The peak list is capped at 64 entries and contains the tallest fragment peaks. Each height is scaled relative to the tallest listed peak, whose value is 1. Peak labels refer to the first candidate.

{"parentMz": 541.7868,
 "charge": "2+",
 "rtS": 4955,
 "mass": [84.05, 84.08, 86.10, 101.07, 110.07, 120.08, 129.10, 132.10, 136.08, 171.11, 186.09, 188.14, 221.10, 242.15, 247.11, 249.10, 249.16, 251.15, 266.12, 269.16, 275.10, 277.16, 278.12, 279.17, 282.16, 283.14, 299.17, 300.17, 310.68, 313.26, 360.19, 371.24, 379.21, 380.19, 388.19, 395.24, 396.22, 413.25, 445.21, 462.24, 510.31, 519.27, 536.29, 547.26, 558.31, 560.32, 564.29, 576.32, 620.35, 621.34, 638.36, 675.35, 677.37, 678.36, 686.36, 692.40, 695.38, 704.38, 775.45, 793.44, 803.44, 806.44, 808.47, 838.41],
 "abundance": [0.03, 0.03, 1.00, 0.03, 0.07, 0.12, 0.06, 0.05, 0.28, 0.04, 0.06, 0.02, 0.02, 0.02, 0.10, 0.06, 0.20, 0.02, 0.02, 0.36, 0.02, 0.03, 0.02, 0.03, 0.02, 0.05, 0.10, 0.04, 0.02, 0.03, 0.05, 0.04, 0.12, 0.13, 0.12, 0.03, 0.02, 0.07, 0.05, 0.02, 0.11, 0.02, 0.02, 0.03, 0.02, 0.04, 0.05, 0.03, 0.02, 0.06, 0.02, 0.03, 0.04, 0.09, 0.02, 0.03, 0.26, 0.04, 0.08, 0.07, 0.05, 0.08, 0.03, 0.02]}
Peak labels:
a1	84.05
Imm-L/I	86.10
Imm-Q	101.07
Imm-H	110.07
y1	132.10
Imm-Y	136.08
int LG	171.11
int GQ	186.09
int QI	242.15
a2	247.11
int YL-CO	249.16
y2-H2O	251.15
int QH	266.12
y2	269.16
b2	275.10
int YL	277.16
int LGQ	299.17
a3	360.19
y3-H2O	379.21
y3-NH3	380.19
b3	388.19
y7-NH3^2	396.22
b4	445.21
y4	510.31
y5-NH3	621.34
y5	638.36
y6-NH3	678.36
y6	695.38
y7	808.47
Proposed peptide: (-17.03)-QYLGQIQHI - 0.99
Theoretical neutral mass: 1081.5556 Da
Error: +3.1 ppm
Backbone bonds with an ion: 6 of 8
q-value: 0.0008
Protein match: Thymidylate synthase (TYMS, P04818)
Residues: 32-40
Precursor neutral mass: 1081.559 Da
Order not fixed by the main ion series: Q1-Y2, I6-Q7

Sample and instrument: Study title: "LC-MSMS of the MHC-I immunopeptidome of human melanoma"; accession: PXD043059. The biological material was derived from Homo sapiens. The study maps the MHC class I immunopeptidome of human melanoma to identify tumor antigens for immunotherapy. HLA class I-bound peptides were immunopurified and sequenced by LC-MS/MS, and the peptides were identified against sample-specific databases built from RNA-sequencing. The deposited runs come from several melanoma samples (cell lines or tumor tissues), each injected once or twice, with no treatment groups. Sample conditions: extract: MHC class I immunoprecipitated peptides. Enzyme field: none; sample not digested. Instrument for these spectra: orbitrap.